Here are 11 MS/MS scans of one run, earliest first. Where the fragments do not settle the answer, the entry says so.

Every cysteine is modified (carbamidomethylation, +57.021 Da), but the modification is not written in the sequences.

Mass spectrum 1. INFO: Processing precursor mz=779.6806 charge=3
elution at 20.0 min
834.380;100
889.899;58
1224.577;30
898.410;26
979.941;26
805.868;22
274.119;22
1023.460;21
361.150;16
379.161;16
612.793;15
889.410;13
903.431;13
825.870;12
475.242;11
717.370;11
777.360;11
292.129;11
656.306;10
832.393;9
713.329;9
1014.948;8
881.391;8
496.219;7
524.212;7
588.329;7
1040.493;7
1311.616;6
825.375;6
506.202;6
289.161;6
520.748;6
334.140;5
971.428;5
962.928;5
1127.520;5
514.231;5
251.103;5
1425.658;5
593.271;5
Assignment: GSFSYQGGGANSPSHADEIWNR (near certain)
Calculated monoisotopic mass: 2336.0206 Da
Precursor mass error: -0.3 ppm
Bonds covered: 17 of 21
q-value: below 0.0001
Residues whose order the peaks leave open: G1-F3, G9-A10, N21-R22
Ion assignments:
834.380;100 [y16++]
889.899;58 [y17-NH3++]
1224.577;30 [y10+]
898.410;26 [y17++]
979.941;26 [y18++]
805.868;22 [y15++]
274.119;22 [b3-H2O+]
1023.460;21 [y19++]
361.150;16 [b4-H2O+]
379.161;16 [b4+]
612.793;15 [y10++]
889.410;13 [y17-H2O++]
903.431;13 [y7+]
825.870;12 [y16-NH3++]
475.242;11 [y3+]
717.370;11 [y5+]
777.360;11 [y14++]
292.129;11 [b3+]
656.306;10 [y11++]
832.393;9 [y6+]
713.329;9 [y12++]
1014.948;8 [y19-NH3++]
881.391;8 [n/a]
496.219;7 [n/a]
524.212;7 [b5-H2O+]
588.329;7 [y4+]
1040.493;7 [y8+]
1311.616;6 [y11+]
825.375;6 [y16-H2O++]
506.202;6 [n/a]
289.161;6 [y2+]
520.748;6 [y8++]
334.140;5 [n/a]
971.428;5 [y18-NH3++]
962.928;5 [n/a]
1127.520;5 [y9+]
514.231;5 [n/a]
251.103;5 [internal SY]
1425.658;5 [y12+]
593.271;5 [n/a]

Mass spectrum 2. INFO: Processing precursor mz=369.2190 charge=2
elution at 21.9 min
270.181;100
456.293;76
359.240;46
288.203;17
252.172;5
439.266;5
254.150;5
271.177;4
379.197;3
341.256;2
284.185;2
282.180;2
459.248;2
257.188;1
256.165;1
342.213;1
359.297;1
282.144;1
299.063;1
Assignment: [Gln->pyro-Glu]-QGLPALR (near certain)
Calculated monoisotopic mass: 736.4232 Da
Precursor mass error: +0.4 ppm
Bonds covered: 3 of 6
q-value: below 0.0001
Residues whose order the peaks leave open: Q1-L3, L6-R7
Ion assignments:
270.181;100 [n/a]
456.293;76 [y4+]
359.240;46 [y3+]
288.203;17 [y2+]
252.172;5 [n/a]
439.266;5 [y4-NH3+]
254.150;5 [a3+]
271.177;4 [y2-NH3+]
379.197;3 [b4+]
341.256;2 [n/a]
284.185;2 [n/a]
282.180;2 [internal LPA]
459.248;2 [n/a]
257.188;1 [n/a]
256.165;1 [n/a]
342.213;1 [y3-NH3+]
359.297;1 [n/a]
282.144;1 [b3+]
299.063;1 [n/a]

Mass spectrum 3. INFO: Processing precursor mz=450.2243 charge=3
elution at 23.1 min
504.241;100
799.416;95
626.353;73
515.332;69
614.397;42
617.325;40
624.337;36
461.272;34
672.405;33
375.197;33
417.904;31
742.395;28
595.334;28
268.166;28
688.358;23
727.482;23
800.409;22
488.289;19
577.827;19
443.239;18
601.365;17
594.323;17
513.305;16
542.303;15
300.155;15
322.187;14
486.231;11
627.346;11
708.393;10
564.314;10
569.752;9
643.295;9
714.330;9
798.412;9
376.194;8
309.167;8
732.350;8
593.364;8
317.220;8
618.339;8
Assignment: TDTLTEAIEEAR (very likely)
Calculated monoisotopic mass: 1347.6518 Da
Precursor mass error: -0.5 ppm
Bonds covered: 4 of 11
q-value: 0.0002
Residues whose order the peaks leave open: T1-E6, E10-R12
Ion assignments:
504.241;100 [y4+]
799.416;95 [n/a]
626.353;73 [n/a]
515.332;69 [n/a]
614.397;42 [n/a]
617.325;40 [y5+]
624.337;36 [n/a]
461.272;34 [n/a]
672.405;33 [n/a]
375.197;33 [y3+]
417.904;31 [n/a]
742.395;28 [n/a]
595.334;28 [n/a]
268.166;28 [n/a]
688.358;23 [y6+]
727.482;23 [n/a]
800.409;22 [n/a]
488.289;19 [n/a]
577.827;19 [n/a]
443.239;18 [n/a]
601.365;17 [n/a]
594.323;17 [n/a]
513.305;16 [n/a]
542.303;15 [n/a]
300.155;15 [n/a]
322.187;14 [n/a]
486.231;11 [y4-H2O+]
627.346;11 [n/a]
708.393;10 [n/a]
564.314;10 [n/a]
569.752;9 [n/a]
643.295;9 [b6-H2O+]
714.330;9 [b7-H2O+]
798.412;9 [n/a]
376.194;8 [n/a]
309.167;8 [y5++]
732.350;8 [b7+]
593.364;8 [n/a]
317.220;8 [n/a]
618.339;8 [n/a]

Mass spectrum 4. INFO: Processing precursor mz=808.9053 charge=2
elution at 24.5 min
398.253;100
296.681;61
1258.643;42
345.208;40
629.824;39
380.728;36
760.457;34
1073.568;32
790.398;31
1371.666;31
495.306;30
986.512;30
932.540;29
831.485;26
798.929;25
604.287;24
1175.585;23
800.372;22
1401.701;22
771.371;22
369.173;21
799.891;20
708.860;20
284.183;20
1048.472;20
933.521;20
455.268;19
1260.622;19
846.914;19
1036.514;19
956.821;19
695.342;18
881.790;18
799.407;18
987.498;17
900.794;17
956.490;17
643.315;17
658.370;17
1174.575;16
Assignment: AEREEALGSWLEAR (very likely)
Calculated monoisotopic mass: 1615.7954 Da
Precursor mass error: +0.4 ppm
Bonds covered: 4 of 13
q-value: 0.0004
Residues whose order the peaks leave open: A1-E2, E4-L7, G8-E12, A13-R14
Ion assignments:
398.253;100 [n/a]
296.681;61 [n/a]
1258.643;42 [n/a]
345.208;40 [n/a]
629.824;39 [n/a]
380.728;36 [n/a]
760.457;34 [n/a]
1073.568;32 [n/a]
790.398;31 [n/a]
1371.666;31 [b12+]
495.306;30 [n/a]
986.512;30 [n/a]
932.540;29 [n/a]
831.485;26 [n/a]
798.929;25 [n/a]
604.287;24 [n/a]
1175.585;23 [n/a]
800.372;22 [n/a]
1401.701;22 [n/a]
771.371;22 [n/a]
369.173;21 [n/a]
799.891;20 [parent-H2O++]
708.860;20 [y12++]
284.183;20 [n/a]
1048.472;20 [n/a]
933.521;20 [n/a]
455.268;19 [n/a]
1260.622;19 [y11+]
846.914;19 [n/a]
1036.514;19 [n/a]
956.821;19 [n/a]
695.342;18 [n/a]
881.790;18 [n/a]
799.407;18 [b7+]
987.498;17 [n/a]
900.794;17 [n/a]
956.490;17 [n/a]
643.315;17 [n/a]
658.370;17 [n/a]
1174.575;16 [n/a]

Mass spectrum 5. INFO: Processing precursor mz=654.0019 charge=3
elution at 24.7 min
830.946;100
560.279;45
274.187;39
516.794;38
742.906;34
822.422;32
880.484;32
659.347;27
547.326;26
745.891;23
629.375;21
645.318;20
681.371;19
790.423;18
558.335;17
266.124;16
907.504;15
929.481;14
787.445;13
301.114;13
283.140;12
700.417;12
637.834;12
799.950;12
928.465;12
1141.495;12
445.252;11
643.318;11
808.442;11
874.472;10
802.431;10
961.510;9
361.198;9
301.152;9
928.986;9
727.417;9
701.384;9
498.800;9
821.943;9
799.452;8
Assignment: GPNFVVDAGAASSSAALQAAR (very likely)
Calculated monoisotopic mass: 1958.9810 Da
Precursor mass error: +1.5 ppm
Bonds covered: 8 of 20
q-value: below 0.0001
Residues whose order the peaks leave open: G1-A10, Q18-R21
Ion assignments:
830.946;100 [n/a]
560.279;45 [n/a]
274.187;39 [n/a]
516.794;38 [n/a]
742.906;34 [n/a]
822.422;32 [n/a]
880.484;32 [n/a]
659.347;27 [n/a]
547.326;26 [n/a]
745.891;23 [n/a]
629.375;21 [y6+]
645.318;20 [n/a]
681.371;19 [n/a]
790.423;18 [n/a]
558.335;17 [y5+]
266.124;16 [n/a]
907.504;15 [n/a]
929.481;14 [n/a]
787.445;13 [y8+]
301.114;13 [n/a]
283.140;12 [n/a]
700.417;12 [y7+]
637.834;12 [n/a]
799.950;12 [n/a]
928.465;12 [b10+]
1141.495;12 [n/a]
445.252;11 [y4+]
643.318;11 [n/a]
808.442;11 [n/a]
874.472;10 [y9+]
802.431;10 [n/a]
961.510;9 [y10+]
361.198;9 [n/a]
301.152;9 [n/a]
928.986;9 [n/a]
727.417;9 [n/a]
701.384;9 [n/a]
498.800;9 [n/a]
821.943;9 [n/a]
799.452;8 [n/a]

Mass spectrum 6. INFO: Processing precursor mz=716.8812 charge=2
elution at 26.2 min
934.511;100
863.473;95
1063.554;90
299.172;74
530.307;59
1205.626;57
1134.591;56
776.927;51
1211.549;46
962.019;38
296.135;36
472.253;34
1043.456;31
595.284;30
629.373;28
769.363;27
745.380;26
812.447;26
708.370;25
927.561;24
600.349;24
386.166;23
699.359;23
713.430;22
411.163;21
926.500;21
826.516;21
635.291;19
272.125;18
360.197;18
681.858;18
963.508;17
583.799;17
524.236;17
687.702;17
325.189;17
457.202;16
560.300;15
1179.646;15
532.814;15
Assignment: INAAEAFSVGLANR (near certain)
Calculated monoisotopic mass: 1431.7470 Da
Precursor mass error: +0.6 ppm
Bonds covered: 8 of 13
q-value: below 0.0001
Residues whose order the peaks leave open: I1-N2, F7-S8, G10-L11, A12-R14
Ion assignments:
934.511;100 [y9+]
863.473;95 [y8+]
1063.554;90 [y10+]
299.172;74 [b3+]
530.307;59 [y5+]
1205.626;57 [y12+]
1134.591;56 [y11+]
776.927;51 [n/a]
1211.549;46 [n/a]
962.019;38 [n/a]
296.135;36 [n/a]
472.253;34 [n/a]
1043.456;31 [n/a]
595.284;30 [n/a]
629.373;28 [y6+]
769.363;27 [n/a]
745.380;26 [n/a]
812.447;26 [n/a]
708.370;25 [parent-NH3++]
927.561;24 [n/a]
600.349;24 [n/a]
386.166;23 [internal NAAE]
699.359;23 [n/a]
713.430;22 [n/a]
411.163;21 [n/a]
926.500;21 [n/a]
826.516;21 [n/a]
635.291;19 [n/a]
272.125;18 [internal AAE]
360.197;18 [y3+]
681.858;18 [n/a]
963.508;17 [n/a]
583.799;17 [n/a]
524.236;17 [n/a]
687.702;17 [n/a]
325.189;17 [n/a]
457.202;16 [n/a]
560.300;15 [n/a]
1179.646;15 [n/a]
532.814;15 [n/a]
Probable co-eluting peptide: SHADLAPYIDHTLLKPEAR (3+, m/z 716.38): 296.135 b3+, 411.163 b4+, 472.253 y4+, 595.284 b6+, 600.349 y5+, 713.430 y6+, 826.516 y7+, 927.561 y8+, 1179.646 y10+

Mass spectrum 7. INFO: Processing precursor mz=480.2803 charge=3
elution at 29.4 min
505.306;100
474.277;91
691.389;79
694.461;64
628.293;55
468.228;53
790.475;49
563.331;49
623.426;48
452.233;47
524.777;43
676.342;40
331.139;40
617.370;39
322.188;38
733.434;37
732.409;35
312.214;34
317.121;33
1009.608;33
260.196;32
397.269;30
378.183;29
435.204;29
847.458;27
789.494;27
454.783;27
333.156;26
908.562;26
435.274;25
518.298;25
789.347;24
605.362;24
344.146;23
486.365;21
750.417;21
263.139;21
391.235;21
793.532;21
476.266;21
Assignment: QTSLTDVAHLIIK (near certain)
Calculated monoisotopic mass: 1437.8191 Da
Precursor mass error: -0.0 ppm
Bonds covered: 8 of 12
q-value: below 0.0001
Residues whose order the peaks leave open: Q1-T2, S3-L4, I12-K13
Ion assignments:
505.306;100 [y9++]
474.277;91 [parent-H2O+++]
691.389;79 [n/a]
694.461;64 [y6+]
628.293;55 [b6-H2O+]
468.228;53 [b9-H2O++]
790.475;49 [n/a]
563.331;49 [n/a]
623.426;48 [y5+]
452.233;47 [n/a]
524.777;43 [b10-H2O++]
676.342;40 [n/a]
331.139;40 [n/a]
617.370;39 [n/a]
322.188;38 [internal AHL]
733.434;37 [n/a]
732.409;35 [n/a]
312.214;34 [y5++]
317.121;33 [n/a]
1009.608;33 [y9+]
260.196;32 [y2+]
397.269;30 [y7++]
378.183;29 [n/a]
435.204;29 [n/a]
847.458;27 [n/a]
789.494;27 [n/a]
454.783;27 [y8++]
333.156;26 [n/a]
908.562;26 [y8+]
435.274;25 [internal AHLI]
518.298;25 [n/a]
789.347;24 [n/a]
605.362;24 [y11++]
344.146;23 [n/a]
486.365;21 [y4+]
750.417;21 [n/a]
263.139;21 [n/a]
391.235;21 [n/a]
793.532;21 [y7+]
476.266;21 [n/a]

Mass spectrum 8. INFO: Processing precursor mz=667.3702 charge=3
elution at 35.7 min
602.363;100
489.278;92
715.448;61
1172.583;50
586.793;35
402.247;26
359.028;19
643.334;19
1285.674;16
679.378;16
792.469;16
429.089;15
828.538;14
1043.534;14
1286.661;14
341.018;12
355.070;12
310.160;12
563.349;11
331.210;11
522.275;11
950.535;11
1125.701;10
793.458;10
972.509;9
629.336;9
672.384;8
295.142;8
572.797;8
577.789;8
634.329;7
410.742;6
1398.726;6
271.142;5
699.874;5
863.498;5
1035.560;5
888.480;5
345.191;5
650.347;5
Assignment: VGNETKTLEAEILLSAVGR (near certain)
Calculated monoisotopic mass: 1999.0950 Da
Precursor mass error: -3.1 ppm
Bonds covered: 10 of 18
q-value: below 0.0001
Residues whose order the peaks leave open: V1-N3, E4-K6, T7-E9, V17-R19
Ion assignments:
602.363;100 [y6+]
489.278;92 [y5+]
715.448;61 [y7+]
1172.583;50 [b11+]
586.793;35 [b11++]
402.247;26 [y4+]
359.028;19 [n/a]
643.334;19 [b12++]
1285.674;16 [b12+]
679.378;16 [n/a]
792.469;16 [y15-NH3++]
429.089;15 [n/a]
828.538;14 [y8+]
1043.534;14 [b10+]
1286.661;14 [n/a]
341.018;12 [n/a]
355.070;12 [n/a]
310.160;12 [n/a]
563.349;11 [n/a]
331.210;11 [y3+]
522.275;11 [b10++]
950.535;11 [n/a]
1125.701;10 [n/a]
793.458;10 [n/a]
972.509;9 [b9+]
629.336;9 [b6+]
672.384;8 [n/a]
295.142;8 [n/a]
572.797;8 [n/a]
577.789;8 [b11-H2O++]
634.329;7 [b12-H2O++]
410.742;6 [n/a]
1398.726;6 [b13+]
271.142;5 [b3+]
699.874;5 [b13++]
863.498;5 [n/a]
1035.560;5 [n/a]
888.480;5 [n/a]
345.191;5 [n/a]
650.347;5 [n/a]

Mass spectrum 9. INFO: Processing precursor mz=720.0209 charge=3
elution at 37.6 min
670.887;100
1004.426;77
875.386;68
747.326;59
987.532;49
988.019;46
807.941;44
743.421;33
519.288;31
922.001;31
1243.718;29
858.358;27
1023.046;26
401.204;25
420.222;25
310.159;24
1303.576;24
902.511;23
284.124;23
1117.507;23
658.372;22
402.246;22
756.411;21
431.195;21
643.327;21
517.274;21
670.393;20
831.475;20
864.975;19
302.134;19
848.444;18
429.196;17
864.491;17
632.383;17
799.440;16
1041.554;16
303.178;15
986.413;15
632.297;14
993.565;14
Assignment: ATEVLELVDALEQDDDVQR (near certain)
Calculated monoisotopic mass: 2157.0437 Da
Precursor mass error: -1.3 ppm
Bonds covered: 13 of 18
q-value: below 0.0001
Residues whose order the peaks leave open: A1-E3, L5-E6, D9-A10, Q18-R19
Ion assignments:
670.887;100 [n/a]
1004.426;77 [y8+]
875.386;68 [y7+]
747.326;59 [y6+]
987.532;49 [n/a]
988.019;46 [n/a]
807.941;44 [n/a]
743.421;33 [n/a]
519.288;31 [n/a]
922.001;31 [n/a]
1243.718;29 [n/a]
858.358;27 [y7-NH3+]
1023.046;26 [n/a]
401.204;25 [b4+]
420.222;25 [n/a]
310.159;24 [n/a]
1303.576;24 [y11+]
902.511;23 [n/a]
284.124;23 [b3-H2O+]
1117.507;23 [y9+]
658.372;22 [n/a]
402.246;22 [y3+]
756.411;21 [b7+]
431.195;21 [n/a]
643.327;21 [b6+]
517.274;21 [y4+]
670.393;20 [n/a]
831.475;20 [n/a]
864.975;19 [n/a]
302.134;19 [b3+]
848.444;18 [n/a]
429.196;17 [y7-H2O++]
864.491;17 [n/a]
632.383;17 [n/a]
799.440;16 [n/a]
1041.554;16 [b10+]
303.178;15 [y2+]
986.413;15 [y8-H2O+]
632.297;14 [y5+]
993.565;14 [n/a]

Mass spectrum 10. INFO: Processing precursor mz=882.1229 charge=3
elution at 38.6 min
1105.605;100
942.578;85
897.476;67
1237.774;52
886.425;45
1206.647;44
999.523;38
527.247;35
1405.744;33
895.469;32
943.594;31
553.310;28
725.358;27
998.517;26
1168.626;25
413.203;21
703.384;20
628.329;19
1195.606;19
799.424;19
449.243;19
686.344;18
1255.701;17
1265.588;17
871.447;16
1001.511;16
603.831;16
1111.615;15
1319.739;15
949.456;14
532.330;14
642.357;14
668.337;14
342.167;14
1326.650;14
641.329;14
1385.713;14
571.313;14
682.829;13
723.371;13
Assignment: APEPEPVASAWEVLGITPGTPLADAR (toss-up)
Ion assignments:
1105.605;100 [n/a]
942.578;85 [n/a]
897.476;67 [y9+]
1237.774;52 [n/a]
886.425;45 [n/a]
1206.647;44 [n/a]
999.523;38 [n/a]
527.247;35 [n/a]
1405.744;33 [n/a]
895.469;32 [n/a]
943.594;31 [n/a]
553.310;28 [n/a]
725.358;27 [n/a]
998.517;26 [y10+]
1168.626;25 [y12+]
413.203;21 [n/a]
703.384;20 [n/a]
628.329;19 [n/a]
1195.606;19 [n/a]
799.424;19 [n/a]
449.243;19 [y9++]
686.344;18 [n/a]
1255.701;17 [n/a]
1265.588;17 [n/a]
871.447;16 [n/a]
1001.511;16 [n/a]
603.831;16 [n/a]
1111.615;15 [y11+]
1319.739;15 [n/a]
949.456;14 [b10+]
532.330;14 [n/a]
642.357;14 [y6+]
668.337;14 [n/a]
342.167;14 [n/a]
1326.650;14 [n/a]
641.329;14 [n/a]
1385.713;14 [n/a]
571.313;14 [n/a]
682.829;13 [n/a]
723.371;13 [n/a]
Probable co-eluting peptide: LGETDAVIAGGAEAAITPLGLGGFSVMK (3+, m/z 882.47): 668.337 y6+, 725.358 y7+, 895.469 y9+, 1105.605 y11+, 1206.647 y12+, 1319.739 y13+, 1326.650 b15+

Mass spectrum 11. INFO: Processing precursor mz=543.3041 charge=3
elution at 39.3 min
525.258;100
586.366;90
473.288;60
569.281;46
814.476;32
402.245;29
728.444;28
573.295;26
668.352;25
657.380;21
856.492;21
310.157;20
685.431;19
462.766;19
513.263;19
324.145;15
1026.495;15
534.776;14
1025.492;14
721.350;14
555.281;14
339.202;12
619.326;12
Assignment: STLEAAIQEVLAVQR (very likely)
Calculated monoisotopic mass: 1626.8941 Da
Precursor mass error: -2.2 ppm
Bonds covered: 6 of 14
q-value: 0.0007
Residues whose order the peaks leave open: S1-A6, I7-Q8, V13-R15
Ion assignments:
525.258;100 [n/a]
586.366;90 [y5+]
473.288;60 [y4+]
569.281;46 [n/a]
814.476;32 [y7+]
402.245;29 [y3+]
728.444;28 [n/a]
573.295;26 [b6+]
668.352;25 [b7-H2O+]
657.380;21 [n/a]
856.492;21 [n/a]
310.157;20 [n/a]
685.431;19 [y6+]
462.766;19 [y8-H2O++]
513.263;19 [n/a]
324.145;15 [n/a]
1026.495;15 [n/a]
534.776;14 [n/a]
1025.492;14 [n/a]
721.350;14 [n/a]
555.281;14 [b6-H2O+]
339.202;12 [n/a]
619.326;12 [n/a]

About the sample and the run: Species: Myxococcus xanthus. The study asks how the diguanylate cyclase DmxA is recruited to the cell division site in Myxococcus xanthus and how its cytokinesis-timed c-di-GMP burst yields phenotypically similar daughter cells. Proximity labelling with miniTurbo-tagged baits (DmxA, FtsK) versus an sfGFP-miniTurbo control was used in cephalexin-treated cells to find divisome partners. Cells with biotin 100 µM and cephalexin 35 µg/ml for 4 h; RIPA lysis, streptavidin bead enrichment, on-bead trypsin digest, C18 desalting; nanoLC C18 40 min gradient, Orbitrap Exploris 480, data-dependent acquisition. Experimental condition: material: cells; treatment: biotin 100 µM and cephalexin 35 µg/ml; time: 4 h; medium: 1% CTT liquid medium; extract: streptavidin enrichment of biotinylated proteins, on-bead tryptic digest. Digestion: trypsin. Precursors were fragmented using HCD; instrument: Orbitrap Exploris 480.